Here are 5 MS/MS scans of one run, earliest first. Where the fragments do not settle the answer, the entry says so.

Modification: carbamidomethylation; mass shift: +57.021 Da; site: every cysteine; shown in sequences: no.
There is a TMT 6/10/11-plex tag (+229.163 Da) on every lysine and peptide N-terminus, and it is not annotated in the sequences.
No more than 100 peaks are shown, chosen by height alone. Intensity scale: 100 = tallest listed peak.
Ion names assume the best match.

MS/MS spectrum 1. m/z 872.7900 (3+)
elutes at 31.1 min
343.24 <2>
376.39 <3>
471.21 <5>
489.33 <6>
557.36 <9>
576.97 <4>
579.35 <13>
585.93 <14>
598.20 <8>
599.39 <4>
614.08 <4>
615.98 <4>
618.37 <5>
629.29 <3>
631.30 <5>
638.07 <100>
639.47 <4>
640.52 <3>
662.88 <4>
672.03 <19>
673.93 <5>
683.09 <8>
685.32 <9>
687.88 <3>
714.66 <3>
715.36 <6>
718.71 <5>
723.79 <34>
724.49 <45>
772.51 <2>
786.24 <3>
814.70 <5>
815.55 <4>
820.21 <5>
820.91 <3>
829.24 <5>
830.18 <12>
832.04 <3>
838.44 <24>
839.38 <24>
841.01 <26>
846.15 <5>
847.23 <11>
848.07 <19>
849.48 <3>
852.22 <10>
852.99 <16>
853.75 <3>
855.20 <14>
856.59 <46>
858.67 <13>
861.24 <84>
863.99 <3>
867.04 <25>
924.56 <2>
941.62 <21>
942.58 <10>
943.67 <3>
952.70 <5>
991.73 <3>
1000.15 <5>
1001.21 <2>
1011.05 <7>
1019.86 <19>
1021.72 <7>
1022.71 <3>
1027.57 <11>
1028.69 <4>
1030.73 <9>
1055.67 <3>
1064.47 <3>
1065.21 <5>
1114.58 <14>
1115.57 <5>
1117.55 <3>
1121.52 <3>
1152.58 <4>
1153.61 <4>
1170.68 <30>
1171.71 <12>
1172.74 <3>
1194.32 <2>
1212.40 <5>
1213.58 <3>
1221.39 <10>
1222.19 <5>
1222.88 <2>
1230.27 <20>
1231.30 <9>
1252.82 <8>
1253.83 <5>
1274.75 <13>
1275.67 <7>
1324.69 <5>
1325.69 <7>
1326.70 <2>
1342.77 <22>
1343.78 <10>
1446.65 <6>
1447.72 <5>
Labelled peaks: -
Possible identities: unassigned

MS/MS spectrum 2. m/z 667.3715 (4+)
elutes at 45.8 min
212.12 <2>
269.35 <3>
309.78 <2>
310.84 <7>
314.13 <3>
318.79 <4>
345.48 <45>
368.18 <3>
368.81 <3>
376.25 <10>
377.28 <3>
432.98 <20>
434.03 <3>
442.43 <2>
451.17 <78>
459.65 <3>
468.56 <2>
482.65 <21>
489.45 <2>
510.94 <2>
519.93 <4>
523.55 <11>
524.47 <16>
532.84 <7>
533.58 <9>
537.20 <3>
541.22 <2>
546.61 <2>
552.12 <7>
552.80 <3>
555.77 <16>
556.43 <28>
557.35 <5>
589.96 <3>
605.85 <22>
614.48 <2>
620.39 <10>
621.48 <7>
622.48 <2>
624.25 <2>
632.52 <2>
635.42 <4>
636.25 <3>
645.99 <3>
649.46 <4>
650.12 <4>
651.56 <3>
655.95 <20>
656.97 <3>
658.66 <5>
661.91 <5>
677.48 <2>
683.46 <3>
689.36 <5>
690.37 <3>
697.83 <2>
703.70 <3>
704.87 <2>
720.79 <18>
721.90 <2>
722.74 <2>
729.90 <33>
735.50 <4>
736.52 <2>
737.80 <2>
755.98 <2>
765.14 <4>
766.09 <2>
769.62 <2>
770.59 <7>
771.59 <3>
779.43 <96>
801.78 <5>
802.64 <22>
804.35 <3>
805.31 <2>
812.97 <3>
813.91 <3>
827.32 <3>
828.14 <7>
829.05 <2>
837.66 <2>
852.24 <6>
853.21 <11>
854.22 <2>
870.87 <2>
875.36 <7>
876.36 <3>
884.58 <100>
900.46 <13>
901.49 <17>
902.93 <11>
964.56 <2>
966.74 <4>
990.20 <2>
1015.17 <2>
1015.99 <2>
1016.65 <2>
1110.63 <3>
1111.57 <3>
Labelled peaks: 345.48 [y4++], 376.25 [y1], 377.28 [y1 isotope], 432.98 [b6++], 451.17 [y6++], 482.65 [b7++], 523.55 [y2], 537.20 [b3], 555.77 [y8++], 620.39 [y3], 689.36 [y4], 690.37 [y4 isotope], 720.79 [y11++ or b11-H2O++], 735.50 [b5], 736.52 [b5 isotope], 900.46 [y6], 1110.63 [y8]
Possible identities:
1. GLHVVEVTYDDVPIPNS(-18.01)PFK, 85%
Modifications: dehydration on S17 | Monoisotopic mass: 2665.4521 Da | Error: +1.8 ppm | Cleavages seen: 10 of 19 | Protein: Filamin-B (FLNB, O75369)

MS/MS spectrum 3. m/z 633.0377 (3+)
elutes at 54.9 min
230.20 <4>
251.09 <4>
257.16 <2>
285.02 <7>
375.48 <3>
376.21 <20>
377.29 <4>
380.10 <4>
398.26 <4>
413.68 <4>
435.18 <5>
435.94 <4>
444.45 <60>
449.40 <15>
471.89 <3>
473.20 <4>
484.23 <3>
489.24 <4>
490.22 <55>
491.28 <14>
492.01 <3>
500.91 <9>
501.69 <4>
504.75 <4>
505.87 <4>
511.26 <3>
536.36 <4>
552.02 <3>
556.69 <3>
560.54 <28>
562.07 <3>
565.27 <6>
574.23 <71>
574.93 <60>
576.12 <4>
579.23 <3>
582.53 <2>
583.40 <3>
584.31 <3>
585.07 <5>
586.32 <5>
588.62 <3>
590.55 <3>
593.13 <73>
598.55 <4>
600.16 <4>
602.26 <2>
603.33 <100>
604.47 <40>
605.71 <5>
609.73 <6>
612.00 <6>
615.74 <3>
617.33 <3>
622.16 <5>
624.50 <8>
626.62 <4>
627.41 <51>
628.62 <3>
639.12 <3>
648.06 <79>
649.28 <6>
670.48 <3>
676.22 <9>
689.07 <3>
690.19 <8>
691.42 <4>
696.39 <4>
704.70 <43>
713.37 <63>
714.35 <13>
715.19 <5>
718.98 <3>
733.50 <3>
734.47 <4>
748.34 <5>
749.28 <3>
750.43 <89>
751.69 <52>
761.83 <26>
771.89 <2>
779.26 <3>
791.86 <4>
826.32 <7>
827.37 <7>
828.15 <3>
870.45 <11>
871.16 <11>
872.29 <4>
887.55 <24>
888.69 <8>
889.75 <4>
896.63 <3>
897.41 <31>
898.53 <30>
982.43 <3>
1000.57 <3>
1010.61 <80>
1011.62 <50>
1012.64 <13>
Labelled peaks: 376.21 [y1], 377.29 [y1 isotope], 398.26 [b2], 444.45 [y5++], 449.40 [b7++], 490.22 [y2], 491.28 [y2 isotope], 500.91 [y6++ or y11+++], 511.26 [b3], 574.23 [b9++], 593.13 [y8++], 603.33 [y3], 604.47 [y3 isotope], 648.06 [b10++], 704.70 [b11++], 713.37 [b5], 714.35 [b5 isotope], 750.43 [y4], 761.83 [b12++], 826.32 [b6], 870.45 [y5-NH3], 887.55 [y5], 888.69 [y5 isotope], 897.41 [b7], 1000.57 [y6], 1010.61 [b8], 1011.62 [b8 isotope]
Possible identities:
1. D(-18.01)ALSDLALHFLNK, 80%
2. DALS(-18.01)DLALHFLNK, 5%
The peaks do not settle the modification site.
Protein: T-complex protein 1 subunit delta (CCT4, P50991)

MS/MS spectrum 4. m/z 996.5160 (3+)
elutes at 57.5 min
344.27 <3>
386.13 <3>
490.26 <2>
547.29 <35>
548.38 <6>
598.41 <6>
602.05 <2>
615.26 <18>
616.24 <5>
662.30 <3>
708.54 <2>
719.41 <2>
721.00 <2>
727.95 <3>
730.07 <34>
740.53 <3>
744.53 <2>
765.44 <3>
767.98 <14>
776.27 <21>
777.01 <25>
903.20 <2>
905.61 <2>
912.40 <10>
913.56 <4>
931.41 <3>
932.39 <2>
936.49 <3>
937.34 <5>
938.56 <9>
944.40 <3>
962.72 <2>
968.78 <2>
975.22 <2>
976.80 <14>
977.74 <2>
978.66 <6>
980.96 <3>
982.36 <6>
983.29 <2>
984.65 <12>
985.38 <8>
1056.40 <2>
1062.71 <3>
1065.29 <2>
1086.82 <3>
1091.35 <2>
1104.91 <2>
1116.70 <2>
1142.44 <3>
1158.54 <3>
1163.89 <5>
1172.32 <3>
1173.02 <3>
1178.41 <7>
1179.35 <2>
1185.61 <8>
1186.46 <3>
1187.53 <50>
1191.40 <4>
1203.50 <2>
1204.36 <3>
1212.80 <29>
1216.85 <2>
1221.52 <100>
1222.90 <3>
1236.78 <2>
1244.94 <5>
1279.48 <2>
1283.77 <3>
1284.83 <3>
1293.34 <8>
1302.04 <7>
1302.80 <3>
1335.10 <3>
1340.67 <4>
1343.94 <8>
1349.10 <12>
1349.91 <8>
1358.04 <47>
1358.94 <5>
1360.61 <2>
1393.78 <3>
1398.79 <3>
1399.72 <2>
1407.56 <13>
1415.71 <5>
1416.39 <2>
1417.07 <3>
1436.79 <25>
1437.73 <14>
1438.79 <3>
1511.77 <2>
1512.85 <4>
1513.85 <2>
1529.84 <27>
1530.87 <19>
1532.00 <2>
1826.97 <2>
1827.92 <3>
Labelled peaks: -
Possible identities: unidentified

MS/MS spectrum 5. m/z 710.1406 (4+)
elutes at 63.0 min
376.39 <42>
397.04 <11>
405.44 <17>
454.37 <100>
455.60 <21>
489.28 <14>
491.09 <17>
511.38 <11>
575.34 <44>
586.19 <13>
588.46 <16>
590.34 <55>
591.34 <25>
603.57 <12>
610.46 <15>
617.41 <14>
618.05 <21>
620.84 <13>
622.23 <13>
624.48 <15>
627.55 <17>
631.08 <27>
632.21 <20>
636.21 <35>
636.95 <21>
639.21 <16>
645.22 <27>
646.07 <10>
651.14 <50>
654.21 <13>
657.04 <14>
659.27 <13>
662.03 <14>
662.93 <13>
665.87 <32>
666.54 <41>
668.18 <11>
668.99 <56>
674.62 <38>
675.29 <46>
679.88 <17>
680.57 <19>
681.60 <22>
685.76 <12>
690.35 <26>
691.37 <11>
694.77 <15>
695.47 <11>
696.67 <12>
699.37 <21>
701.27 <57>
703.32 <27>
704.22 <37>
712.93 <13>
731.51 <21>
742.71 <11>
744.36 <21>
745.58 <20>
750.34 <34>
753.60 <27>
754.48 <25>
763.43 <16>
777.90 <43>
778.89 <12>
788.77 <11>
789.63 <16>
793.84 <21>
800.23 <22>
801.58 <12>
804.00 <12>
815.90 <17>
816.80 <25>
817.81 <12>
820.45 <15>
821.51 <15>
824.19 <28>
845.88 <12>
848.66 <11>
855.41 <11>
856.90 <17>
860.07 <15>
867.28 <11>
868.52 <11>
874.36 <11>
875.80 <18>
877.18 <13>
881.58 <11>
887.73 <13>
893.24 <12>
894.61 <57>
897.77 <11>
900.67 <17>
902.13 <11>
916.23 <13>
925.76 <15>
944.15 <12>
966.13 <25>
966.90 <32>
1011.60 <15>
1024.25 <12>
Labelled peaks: -
Possible identities: not identified

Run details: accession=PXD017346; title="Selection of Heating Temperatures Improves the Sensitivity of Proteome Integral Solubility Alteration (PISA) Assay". Organism(s): Homo sapiens. Sample details: material: cell line lysate. Proteins were cut into peptides with trypsin. Setup: Orbitrap Fusion, CID. The fragment scans are low resolution (about ±0.5 m/z).